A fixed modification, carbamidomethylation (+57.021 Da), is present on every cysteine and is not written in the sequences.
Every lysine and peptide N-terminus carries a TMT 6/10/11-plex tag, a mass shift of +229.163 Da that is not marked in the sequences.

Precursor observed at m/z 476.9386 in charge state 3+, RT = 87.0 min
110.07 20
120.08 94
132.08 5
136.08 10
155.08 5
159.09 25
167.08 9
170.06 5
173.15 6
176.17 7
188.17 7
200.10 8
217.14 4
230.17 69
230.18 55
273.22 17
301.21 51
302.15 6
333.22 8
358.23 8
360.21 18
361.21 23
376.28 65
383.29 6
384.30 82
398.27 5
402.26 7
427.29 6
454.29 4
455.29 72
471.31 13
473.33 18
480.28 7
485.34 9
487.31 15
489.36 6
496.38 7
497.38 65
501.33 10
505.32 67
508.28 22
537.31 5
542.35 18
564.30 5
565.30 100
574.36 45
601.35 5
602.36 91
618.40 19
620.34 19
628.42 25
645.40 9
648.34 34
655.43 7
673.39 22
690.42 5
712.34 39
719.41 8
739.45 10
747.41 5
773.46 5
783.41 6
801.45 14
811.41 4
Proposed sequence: MFGM[Oxidation]VLEK
Match confidence: 0.99
Not ruled out: none in contention
Mods: oxidation on M4; Precursor error: +1.2 ppm; Intensity explained: 40%; Backbone bonds with an ion: 7 of 7; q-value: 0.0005; From protein: Exportin-2 (CSE1L, P55060); Taxon: Homo sapiens
Peak labels:
110.07 20 unassigned
120.08 94 imm F
132.08 5 unassigned
136.08 10 unassigned
155.08 5 unassigned
159.09 25 unassigned
167.08 9 unassigned
170.06 5 unassigned
173.15 6 unassigned
176.17 7 unassigned
188.17 7 unassigned
200.10 8 unassigned
217.14 4 unassigned
230.17 69 whole tag
230.18 55 unassigned
273.22 17 unassigned
301.21 51 unassigned
302.15 6 unassigned
333.22 8 a1+
358.23 8 unassigned
360.21 18 unassigned
361.21 23 b1+
376.28 65 y1+
383.29 6 unassigned
384.30 82 unassigned
398.27 5 unassigned
402.26 7 unassigned
427.29 6 unassigned
454.29 4 unassigned
455.29 72 unassigned
471.31 13 unassigned
473.33 18 unassigned
480.28 7 a2+
485.34 9 unassigned
487.31 15 y2-H2O+
489.36 6 unassigned
496.38 7 unassigned
497.38 65 unassigned
501.33 10 unassigned
505.32 67 y2+
508.28 22 b2+
537.31 5 a3+
542.35 18 unassigned
564.30 5 unassigned
565.30 100 b3+
574.36 45 unassigned
601.35 5 unassigned
602.36 91 unassigned
618.40 19 y3+
620.34 19 unassigned
628.42 25 unassigned
645.40 9 unassigned
648.34 34 b4-CH4SO+
655.43 7 unassigned
673.39 22 unassigned
690.42 5 unassigned
712.34 39 b4+
719.41 8 unassigned
739.45 10 unassigned
747.41 5 b5-CH4SO+
773.46 5 unassigned
783.41 6 a5+
801.45 14 unassigned
811.41 4 b5+

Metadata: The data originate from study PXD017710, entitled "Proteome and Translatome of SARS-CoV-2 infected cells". In terms of species, the sample is from Homo sapiens. Sample details: run type: fraction series; material: cells; fraction: 7. Digestion: trypsin. MS2 spectra: HCD, acquired on Q Exactive HF.